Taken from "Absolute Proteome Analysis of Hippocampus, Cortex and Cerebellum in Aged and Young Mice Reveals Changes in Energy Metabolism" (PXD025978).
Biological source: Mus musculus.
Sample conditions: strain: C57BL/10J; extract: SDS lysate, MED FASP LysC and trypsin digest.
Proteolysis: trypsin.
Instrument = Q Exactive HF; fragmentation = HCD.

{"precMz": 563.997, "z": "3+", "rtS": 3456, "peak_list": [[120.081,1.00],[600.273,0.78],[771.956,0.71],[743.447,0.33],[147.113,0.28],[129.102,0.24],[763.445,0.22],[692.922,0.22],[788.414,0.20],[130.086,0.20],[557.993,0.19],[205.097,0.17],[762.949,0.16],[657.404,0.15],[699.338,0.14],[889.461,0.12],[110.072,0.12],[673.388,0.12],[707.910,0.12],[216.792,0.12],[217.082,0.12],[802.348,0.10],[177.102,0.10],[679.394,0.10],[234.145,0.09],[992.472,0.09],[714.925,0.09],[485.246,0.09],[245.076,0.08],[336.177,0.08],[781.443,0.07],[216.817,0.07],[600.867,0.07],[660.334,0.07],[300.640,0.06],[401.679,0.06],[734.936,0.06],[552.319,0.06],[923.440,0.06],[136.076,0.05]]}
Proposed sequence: FGTALSNRIRLQVSK
Confidence in the match: 0.99
Chemical formula: C74H128N24O21
Calculated monoisotopic mass: 1688.9686 Da
Intensity explained: 60%
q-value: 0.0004
Neutral mass: 1688.969 Da
Order taken from the database: S6-Q12
Peak labels: 120.081 (immonium F), 771.956 (y(14) 2+), 743.447 (y(13) 2+), 147.113 (y(1)), 129.102 (y(1)-H2O), 763.445 (y(14)-H2O 2+ 13C), 692.922 (y(12) 2+), 130.086 (y(1)-NH3), 557.993 (parent-H2O 3+), 205.097 (b(2)), 762.949 (y(14)-H2O 2+), 657.404 (y(11) 2+), 177.102 (a(2)), 679.394 (b(12) 2+), 234.145 (y(2)), 600.867 (y(10) 2+), 734.936 (y(13)-NH3 2+)